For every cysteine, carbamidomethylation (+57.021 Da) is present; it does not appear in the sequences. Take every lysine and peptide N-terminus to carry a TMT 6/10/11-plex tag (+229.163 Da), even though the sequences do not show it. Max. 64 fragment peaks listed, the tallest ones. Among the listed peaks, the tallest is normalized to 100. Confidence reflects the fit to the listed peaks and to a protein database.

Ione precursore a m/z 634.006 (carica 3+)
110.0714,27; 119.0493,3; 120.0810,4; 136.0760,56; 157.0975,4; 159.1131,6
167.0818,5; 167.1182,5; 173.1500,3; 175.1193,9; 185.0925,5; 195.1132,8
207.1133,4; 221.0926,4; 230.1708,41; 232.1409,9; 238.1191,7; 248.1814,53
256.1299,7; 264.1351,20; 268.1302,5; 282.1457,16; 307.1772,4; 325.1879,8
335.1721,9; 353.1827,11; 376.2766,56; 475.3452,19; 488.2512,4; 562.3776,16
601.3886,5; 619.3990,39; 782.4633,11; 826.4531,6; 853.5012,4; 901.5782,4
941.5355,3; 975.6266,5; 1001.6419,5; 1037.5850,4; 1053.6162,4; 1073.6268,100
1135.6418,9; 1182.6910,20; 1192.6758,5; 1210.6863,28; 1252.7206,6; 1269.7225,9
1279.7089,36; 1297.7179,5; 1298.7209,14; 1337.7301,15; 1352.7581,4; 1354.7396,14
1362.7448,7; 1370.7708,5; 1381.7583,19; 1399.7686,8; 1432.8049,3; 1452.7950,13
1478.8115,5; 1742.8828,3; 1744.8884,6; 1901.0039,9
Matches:
- MTFKSPEYPEGR (good)
Modifications: only the fixed ones
Chemical formula: C80[13C]8H136N18[15N]2O24S
Calculated mass: 1898.9966 Da
Backbone bonds with an ion: 4 of 11
From protein: Acetyl-CoA carboxylase 1 (ACACA, Q13085)
Residues: 1664-1675
Protein's organism: Homo sapiens
Residues the ladder does not order: M1-S5, P6-E7, Y8-E10
Fragment assignments: 120.0810 -> immonium F, 136.0760 -> immonium Y, 175.1193 -> y1, 230.1708 -> cleaved tag, 232.1409 -> y2, 1053.6162 -> b5, 1279.7089 -> b7

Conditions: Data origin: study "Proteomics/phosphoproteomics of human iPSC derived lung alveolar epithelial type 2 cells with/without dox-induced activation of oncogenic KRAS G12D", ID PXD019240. The sample originates from Homo sapiens. Sample details: strain: iPSC line with NKX2-1 GFP and SFTPC tdTomato reporters; material: iPSC-derived alveolar epithelial type 2 cells; genotype: doxycycline-inducible KRAS G12D in AAVS1; extract: whole proteome; tmt mix: doxycycline vs vehicle. Enzyme: trypsin. MS/MS acquired on Q Exactive HF-X. The peak lists were processed by MaxQuant, which moves fragments of known charge to their 1+ m/z.